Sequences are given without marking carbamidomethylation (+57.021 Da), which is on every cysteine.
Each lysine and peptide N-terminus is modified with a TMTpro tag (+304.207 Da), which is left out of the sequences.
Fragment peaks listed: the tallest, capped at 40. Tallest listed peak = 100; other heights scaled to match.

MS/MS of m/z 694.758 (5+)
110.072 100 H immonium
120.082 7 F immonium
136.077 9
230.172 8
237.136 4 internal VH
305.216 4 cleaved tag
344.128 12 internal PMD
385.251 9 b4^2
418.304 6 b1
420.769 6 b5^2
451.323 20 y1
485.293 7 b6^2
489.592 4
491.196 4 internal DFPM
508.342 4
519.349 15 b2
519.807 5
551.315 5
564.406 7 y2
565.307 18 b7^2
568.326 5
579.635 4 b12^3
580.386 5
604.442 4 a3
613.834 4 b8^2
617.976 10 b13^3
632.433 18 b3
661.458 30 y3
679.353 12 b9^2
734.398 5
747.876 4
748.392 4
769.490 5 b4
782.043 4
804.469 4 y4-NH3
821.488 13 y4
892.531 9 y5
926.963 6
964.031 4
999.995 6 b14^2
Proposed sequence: LTIHAECPMHLEDFPMDVHACPLK [very high, 99%]
Modified residues: only the fixed ones | Theoretical neutral mass: 3468.7312 Da | Explained intensity: 82% | Cleavages seen: 17 of 23 | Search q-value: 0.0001 | Protein's organism: Mus musculus | Observed mass: 3468.754 Da

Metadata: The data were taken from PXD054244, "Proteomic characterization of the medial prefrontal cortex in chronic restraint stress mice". This one is from Mus musculus. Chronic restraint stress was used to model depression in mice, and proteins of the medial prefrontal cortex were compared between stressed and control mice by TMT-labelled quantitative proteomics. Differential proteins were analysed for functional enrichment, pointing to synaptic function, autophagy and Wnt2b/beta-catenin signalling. Experimental condition: material: medial prefrontal cortex. The protein sample was treated with trypsin for digestion. The data come from Orbitrap Fusion Lumos.